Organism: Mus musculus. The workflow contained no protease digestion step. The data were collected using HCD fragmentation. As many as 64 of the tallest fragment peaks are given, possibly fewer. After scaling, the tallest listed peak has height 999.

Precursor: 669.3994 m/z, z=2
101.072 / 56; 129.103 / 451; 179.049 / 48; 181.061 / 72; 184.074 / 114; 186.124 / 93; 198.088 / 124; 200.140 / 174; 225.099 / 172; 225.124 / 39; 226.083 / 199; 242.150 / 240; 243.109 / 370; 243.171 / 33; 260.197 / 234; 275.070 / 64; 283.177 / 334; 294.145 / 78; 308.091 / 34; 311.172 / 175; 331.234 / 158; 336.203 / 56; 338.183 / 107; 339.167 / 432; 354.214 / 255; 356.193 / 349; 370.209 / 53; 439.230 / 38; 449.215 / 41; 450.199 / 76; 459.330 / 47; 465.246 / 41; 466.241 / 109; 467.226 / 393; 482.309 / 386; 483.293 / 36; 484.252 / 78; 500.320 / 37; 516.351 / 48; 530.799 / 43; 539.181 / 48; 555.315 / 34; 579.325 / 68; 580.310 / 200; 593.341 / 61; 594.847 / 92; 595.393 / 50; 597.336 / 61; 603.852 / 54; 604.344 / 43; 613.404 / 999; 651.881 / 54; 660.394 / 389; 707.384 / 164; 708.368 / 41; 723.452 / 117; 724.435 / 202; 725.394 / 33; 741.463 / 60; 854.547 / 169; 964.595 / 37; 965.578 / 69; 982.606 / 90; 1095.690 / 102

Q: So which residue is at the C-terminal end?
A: Leucine or isoleucine (L/I)

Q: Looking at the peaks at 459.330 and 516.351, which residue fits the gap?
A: That is a gap of 57.021, so it matches glycine (G) (residue mass 57.021).

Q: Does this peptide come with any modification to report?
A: Modifications to report: none.

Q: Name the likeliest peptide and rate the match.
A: QNLQLQPGKAKL
Chance of being right: 99%

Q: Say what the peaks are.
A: 101.072: a1; 186.124: GK internal; 200.140: KA internal; 225.099: b2-H2O; 226.083: b2-NH3; 242.150: LQ internal; 243.109: b2; 243.171: y2-NH3; 260.197: y2; 283.177: PGK internal; 331.234: y3; 338.183: b3-H2O; 339.167: b3-NH3; 354.214: PGKA internal; 356.193: b3; 370.209: QLQ internal; 459.330: y4; 466.241: b4-H2O; 467.226: b4-NH3; 482.309: PGKAK internal; 483.293: y9-NH3(2+); 484.252: b4; 516.351: y5; 530.799: b10-H2O(2+); 579.325: b5-H2O; 580.310: b5-NH3; 594.847: b11-H2O(2+); 597.336: b5; 603.852: b11(2+); 613.404: y6; 660.394: precursor-H2O(2+); 707.384: b6-H2O; 708.368: b6-NH3; 724.435: y7-NH3; 725.394: b6; 741.463: y7; 854.547: y8; 965.578: y9-NH3; 982.606: y9; 1095.690: y10